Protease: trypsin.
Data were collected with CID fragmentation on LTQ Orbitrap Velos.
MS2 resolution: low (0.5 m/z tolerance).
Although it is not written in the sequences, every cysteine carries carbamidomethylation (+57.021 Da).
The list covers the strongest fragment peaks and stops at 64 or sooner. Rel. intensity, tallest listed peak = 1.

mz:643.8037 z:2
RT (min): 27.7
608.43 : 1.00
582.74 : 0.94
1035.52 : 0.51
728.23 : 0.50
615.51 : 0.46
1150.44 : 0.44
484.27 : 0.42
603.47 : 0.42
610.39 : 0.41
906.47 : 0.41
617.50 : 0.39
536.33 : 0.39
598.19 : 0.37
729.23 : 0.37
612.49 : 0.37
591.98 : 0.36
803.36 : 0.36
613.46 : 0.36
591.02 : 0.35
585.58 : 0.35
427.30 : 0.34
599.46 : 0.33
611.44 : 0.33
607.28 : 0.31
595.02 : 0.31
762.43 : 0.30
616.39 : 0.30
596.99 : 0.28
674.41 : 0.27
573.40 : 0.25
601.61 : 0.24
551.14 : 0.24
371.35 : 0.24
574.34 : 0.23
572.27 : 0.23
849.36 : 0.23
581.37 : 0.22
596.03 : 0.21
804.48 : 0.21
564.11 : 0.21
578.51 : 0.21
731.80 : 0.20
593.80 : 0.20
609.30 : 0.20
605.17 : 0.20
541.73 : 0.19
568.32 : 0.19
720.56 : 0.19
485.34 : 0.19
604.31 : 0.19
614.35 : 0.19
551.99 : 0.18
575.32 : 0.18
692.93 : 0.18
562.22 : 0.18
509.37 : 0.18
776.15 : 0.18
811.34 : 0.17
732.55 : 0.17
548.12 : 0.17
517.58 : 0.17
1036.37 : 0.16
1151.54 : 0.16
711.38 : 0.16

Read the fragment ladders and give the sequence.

Precursor m/z 643.8037, charge 2+, neutral mass 1285.593 Da.

y series read C-terminus first; origin at water plus a proton (19.018):
y ion 371.35: +352.33 = a gap that this step does not resolve
y ion 484.27: +112.92 = L/I
y ion 599.46: +115.19 = D
y ion 762.43: +162.97 = Y
y ion 849.36: +86.93 = S
y ion 906.47: +57.11 = G
y ion 1035.52: +129.05 = E
y ion 1150.44: +114.92 = D
Step from the final y ion to the whole peptide (MH+): 136.16 = a gap that this step does not resolve

What the steps support is <gap 136.16>DEGSYDL<gap 352.33>; they leave the rest open. L stands for leucine or isoleucine, which have the same mass.

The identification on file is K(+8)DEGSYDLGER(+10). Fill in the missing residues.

The gap of 136.16 is K(+8), calculated 136.109.
The gap of 352.33 is GER(+10), calculated 352.173.
The peptide's calculated mass is 1285.591 Da.

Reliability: very strong
Annotated peaks:
ion	m/z
y9	1035.52
y10	1150.44
y4	484.27
y8	906.47
b7	803.36
y5	599.46
y6	762.43
y3	371.35
y7	849.36
y5-H2O	581.37
b7 M+1	804.48
y9 M+1	1036.37
y10 M+1	1151.54